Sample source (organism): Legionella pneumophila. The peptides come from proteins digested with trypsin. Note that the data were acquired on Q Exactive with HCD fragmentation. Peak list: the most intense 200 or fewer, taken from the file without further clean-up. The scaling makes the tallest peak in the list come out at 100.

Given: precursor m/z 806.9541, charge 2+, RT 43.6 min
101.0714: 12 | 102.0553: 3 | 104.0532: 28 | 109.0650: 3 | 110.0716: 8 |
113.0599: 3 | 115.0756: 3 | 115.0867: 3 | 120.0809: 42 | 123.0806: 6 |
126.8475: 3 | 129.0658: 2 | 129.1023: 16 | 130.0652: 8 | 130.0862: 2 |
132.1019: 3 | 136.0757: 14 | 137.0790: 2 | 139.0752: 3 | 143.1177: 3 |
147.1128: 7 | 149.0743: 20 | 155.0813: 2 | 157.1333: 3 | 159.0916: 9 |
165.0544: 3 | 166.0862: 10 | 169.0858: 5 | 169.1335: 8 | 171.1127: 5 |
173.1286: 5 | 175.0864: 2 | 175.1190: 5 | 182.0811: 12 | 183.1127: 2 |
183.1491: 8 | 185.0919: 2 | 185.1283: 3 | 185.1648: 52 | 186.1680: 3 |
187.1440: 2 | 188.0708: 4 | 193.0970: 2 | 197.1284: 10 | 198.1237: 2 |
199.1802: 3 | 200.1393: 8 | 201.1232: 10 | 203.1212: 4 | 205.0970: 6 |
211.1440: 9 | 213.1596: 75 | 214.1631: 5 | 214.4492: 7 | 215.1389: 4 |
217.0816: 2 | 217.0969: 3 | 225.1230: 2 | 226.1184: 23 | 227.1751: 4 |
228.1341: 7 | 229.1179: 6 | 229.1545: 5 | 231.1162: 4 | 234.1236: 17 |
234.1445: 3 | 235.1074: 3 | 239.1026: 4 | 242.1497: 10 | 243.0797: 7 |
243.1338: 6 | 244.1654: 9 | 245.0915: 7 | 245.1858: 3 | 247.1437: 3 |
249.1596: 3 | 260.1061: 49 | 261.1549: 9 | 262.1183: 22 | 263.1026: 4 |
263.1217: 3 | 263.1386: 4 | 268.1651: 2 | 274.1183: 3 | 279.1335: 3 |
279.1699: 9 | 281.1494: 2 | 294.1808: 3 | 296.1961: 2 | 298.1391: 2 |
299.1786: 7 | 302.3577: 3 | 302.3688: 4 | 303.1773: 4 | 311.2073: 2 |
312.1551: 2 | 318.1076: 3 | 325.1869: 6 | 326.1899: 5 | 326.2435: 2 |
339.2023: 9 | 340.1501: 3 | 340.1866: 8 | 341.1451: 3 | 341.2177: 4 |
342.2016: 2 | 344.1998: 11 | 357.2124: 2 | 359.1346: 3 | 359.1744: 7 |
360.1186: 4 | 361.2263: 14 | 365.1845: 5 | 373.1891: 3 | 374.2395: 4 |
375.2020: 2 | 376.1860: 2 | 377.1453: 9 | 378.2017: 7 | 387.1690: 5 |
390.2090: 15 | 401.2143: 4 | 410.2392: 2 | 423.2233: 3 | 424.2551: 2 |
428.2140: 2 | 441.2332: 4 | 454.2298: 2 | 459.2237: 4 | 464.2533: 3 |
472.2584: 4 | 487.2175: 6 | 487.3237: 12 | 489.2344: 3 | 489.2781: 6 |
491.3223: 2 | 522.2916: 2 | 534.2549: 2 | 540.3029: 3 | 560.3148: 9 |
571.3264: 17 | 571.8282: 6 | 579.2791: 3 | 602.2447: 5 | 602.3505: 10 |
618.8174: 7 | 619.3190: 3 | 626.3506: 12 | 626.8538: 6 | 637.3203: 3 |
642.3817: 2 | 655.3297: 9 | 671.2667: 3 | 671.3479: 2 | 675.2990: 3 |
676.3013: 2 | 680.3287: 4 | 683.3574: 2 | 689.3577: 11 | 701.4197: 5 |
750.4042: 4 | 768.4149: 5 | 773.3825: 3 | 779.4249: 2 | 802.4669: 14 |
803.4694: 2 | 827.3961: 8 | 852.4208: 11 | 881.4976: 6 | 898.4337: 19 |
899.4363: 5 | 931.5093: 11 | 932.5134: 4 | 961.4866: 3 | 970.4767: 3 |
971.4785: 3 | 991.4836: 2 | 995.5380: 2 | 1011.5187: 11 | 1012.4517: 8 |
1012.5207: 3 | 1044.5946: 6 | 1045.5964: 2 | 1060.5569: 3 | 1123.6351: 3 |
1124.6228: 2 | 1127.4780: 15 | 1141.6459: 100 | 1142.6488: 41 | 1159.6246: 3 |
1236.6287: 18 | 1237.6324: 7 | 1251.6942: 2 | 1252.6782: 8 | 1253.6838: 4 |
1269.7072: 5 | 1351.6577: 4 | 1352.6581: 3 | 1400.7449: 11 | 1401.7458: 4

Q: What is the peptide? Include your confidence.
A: IVMQPLETVDLLNK
Certainty: 99%
Other possibilities: none in contention

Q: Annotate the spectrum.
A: 101.0714 immonium Q; 102.0553 immonium E; 104.0532 immonium M; 129.1023 y1-H2O; 130.0862 y1-NH3; 147.1128 y1; 185.1648 a2; 186.1680 a2 iso1; 213.1596 b2; 214.1631 b2 iso1; 261.1549 y2; 339.2023 int QPL; 340.1866 int PLE; 341.2177 int LLN; 342.2016 int DLL; 344.1998 b3; 357.2124 y3-NH3; 359.1744 int VMQ; 374.2395 y3; 441.2332 int PLET; 472.2584 b4; 487.3237 y4; 540.3029 int PLETV; 571.3264 y10++; 571.8282 y10++ iso1; 602.3505 y5; 626.3506 y11-H2O++; 626.8538 y11-H2O++ iso1; 655.3297 int PLETVD; 701.4197 y6; 750.4042 y13++; 802.4669 y7; 803.4694 y7 iso1; 931.5093 y8; 932.5134 y8 iso1; 1044.5946 y9; 1045.5964 y9 iso1; 1123.6351 y10-H2O; 1124.6228 y10-NH3; 1141.6459 y10; 1142.6488 y10 iso1; 1251.6942 y11-H2O; 1252.6782 y11-NH3; 1253.6838 y11-NH3 iso1; 1269.7072 y11; 1400.7449 y12; 1401.7458 y12 iso1

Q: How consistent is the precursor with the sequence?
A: The m/z should be 806.9526 in theory, so the error is +1.9 ppm.